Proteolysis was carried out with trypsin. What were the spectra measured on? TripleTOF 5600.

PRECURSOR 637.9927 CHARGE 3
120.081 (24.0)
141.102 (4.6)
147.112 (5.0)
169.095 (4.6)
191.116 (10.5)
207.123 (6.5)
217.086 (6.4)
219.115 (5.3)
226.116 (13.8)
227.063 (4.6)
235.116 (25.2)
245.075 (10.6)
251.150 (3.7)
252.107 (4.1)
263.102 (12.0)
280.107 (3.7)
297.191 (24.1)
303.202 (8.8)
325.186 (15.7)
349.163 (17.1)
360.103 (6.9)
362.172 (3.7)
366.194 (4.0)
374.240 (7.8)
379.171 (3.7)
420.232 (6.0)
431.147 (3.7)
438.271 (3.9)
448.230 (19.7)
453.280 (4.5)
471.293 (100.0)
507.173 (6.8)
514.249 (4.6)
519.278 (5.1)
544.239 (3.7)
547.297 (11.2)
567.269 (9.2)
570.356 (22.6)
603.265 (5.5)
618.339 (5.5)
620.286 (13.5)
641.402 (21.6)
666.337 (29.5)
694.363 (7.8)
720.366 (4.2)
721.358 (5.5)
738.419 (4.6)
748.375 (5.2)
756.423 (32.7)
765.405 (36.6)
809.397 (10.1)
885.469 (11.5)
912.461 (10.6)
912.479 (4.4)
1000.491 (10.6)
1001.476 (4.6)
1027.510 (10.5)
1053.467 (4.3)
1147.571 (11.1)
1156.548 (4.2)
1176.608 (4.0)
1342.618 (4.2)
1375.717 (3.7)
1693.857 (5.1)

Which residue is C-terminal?
K = lysine.

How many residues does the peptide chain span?
It contains 18 residues.

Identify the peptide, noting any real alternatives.
AFPHNVVFDEDAVPAGVK, probability 99%

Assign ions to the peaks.
120.081 [imm F], 147.112 [y1], 191.116 [a2], 219.115 [b2], 245.075 [DE internal], 263.102 [FD internal], 303.202 [y3], 325.186 [VPAG internal], 349.163 [PHN internal], 360.103 [DED internal], 362.172 [VFD internal], 374.240 [y4], 448.230 [b8-17(2+)], 471.293 [y5], 507.173 [FDED internal], 514.249 [b9(2+)], 547.297 [PHNVV internal], 567.269 [b5], 570.356 [y6], 641.402 [y7], 666.337 [b6], 694.363 [PHNVVF internal], 721.358 [y14-18(2+)], 738.419 [y8-18], 748.375 [b7-17], 756.423 [y8], 765.405 [b7], 885.469 [y9], 912.461 [y17-17(2+)], 912.479 [b8], 1000.491 [y10], 1027.510 [b9], 1147.571 [y11], 1156.548 [b10], 1342.618 [b12], 1693.857 [y16]

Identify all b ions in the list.
b2, b5, b6, b7, b8, b9, b10 and b12.

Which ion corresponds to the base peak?
At m/z 471.293: y5, corresponding to the last 5 residues (PAGVK), charge 1+.

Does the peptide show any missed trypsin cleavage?
No, none.

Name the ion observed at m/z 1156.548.
m/z 1156.548 = b10; the first 10 residues (AFPHNVVFDE), charge 1+.